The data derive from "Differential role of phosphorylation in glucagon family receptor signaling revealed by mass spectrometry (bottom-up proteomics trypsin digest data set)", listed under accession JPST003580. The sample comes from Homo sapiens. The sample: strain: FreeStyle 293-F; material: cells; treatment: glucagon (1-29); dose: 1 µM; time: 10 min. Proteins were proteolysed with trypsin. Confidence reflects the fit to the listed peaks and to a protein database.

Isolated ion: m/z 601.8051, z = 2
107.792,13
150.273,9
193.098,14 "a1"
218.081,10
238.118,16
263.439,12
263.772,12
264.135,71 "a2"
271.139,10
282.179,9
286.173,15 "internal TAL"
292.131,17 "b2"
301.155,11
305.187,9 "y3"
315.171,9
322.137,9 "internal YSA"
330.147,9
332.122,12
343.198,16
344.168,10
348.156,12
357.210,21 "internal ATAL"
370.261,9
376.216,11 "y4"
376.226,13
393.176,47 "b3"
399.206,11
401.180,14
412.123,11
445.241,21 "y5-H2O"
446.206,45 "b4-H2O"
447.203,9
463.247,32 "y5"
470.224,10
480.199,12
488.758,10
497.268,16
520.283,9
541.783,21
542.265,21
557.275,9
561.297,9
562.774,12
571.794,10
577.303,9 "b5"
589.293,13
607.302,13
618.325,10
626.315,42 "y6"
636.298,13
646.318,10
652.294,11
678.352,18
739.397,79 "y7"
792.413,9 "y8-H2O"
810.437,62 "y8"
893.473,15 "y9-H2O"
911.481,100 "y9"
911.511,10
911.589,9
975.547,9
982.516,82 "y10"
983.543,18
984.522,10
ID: (cam)-YATALYSAASK
Confidence in the match: leaning